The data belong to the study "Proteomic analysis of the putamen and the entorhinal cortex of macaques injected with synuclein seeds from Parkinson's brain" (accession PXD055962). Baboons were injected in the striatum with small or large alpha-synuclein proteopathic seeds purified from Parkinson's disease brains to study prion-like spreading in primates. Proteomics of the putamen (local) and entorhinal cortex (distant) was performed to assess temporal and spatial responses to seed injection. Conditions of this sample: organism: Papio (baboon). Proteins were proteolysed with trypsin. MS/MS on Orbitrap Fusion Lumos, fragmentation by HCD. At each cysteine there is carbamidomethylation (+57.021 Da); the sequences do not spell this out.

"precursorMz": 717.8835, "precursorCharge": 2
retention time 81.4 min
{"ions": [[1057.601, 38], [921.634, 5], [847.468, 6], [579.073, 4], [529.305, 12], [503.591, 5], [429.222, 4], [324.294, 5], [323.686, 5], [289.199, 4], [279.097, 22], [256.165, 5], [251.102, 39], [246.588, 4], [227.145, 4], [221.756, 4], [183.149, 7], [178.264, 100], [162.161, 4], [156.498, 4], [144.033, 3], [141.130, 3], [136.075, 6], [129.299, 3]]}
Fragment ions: y(7) = 847.47 | y(9) +PL = 1057.60 | y(9)(2+) = 529.31 | b(2) +DY = 279.10 | a(2) = 251.10 | immonium Y = 136.08
Peptide: DYVPLNSILSWK - good
Modified residues: none
Elemental formula: C68H103N15O19
Theoretical neutral mass: 1433.7555 Da
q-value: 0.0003
Observed mass: 1433.752 Da
Order not shown by the fragments: D1-Y2, P4-L5, N6-K12